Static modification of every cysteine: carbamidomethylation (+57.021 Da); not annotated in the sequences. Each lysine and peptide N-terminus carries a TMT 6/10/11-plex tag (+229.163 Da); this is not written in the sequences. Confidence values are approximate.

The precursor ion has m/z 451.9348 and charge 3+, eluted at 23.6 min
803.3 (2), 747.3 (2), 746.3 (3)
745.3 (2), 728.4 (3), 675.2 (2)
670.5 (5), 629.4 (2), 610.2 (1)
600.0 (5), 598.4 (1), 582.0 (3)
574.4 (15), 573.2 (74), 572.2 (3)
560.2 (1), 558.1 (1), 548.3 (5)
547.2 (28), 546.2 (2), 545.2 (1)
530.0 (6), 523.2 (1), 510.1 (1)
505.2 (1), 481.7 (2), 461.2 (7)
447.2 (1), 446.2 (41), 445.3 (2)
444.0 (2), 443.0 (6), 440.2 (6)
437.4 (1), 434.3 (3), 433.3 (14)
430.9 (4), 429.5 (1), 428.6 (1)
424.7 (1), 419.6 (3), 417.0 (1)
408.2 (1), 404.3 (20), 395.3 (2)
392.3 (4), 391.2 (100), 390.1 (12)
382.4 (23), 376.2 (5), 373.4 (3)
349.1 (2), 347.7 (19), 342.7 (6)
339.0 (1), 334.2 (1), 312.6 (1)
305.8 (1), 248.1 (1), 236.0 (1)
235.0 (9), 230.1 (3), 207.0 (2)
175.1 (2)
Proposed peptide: TLEPHNGK (0.99)
PTMs: only the fixed ones; Intensity explained: 63%; Backbone bonds with an ion: 5 of 7; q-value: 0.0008; Organism: Mus musculus; Measured neutral mass: 1352.783 Da; Residues the ladder does not order: T1-E3
Ions assigned:
- y4(2+), 342.7
- y1, 376.2
- y5(2+), 391.2
- b5(2+), 404.3
- y2, 433.3
- y2 isotope, 434.3
- parent-18(3+), 446.2
- b6(2+), 461.2
- y3, 547.2
- y3 isotope, 548.3
- b3, 573.2
- b4, 670.5

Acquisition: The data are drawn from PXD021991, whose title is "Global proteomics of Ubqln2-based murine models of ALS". Organisms in this study: Homo sapiens and Mus musculus. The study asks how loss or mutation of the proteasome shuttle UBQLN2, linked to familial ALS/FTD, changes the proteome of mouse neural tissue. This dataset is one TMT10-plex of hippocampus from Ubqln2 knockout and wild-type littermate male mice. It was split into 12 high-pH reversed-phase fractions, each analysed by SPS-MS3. Digestion protease: trypsin. Fragmentation mode: CID. Low-resolution MS/MS; allow 0.5 m/z on fragment masses.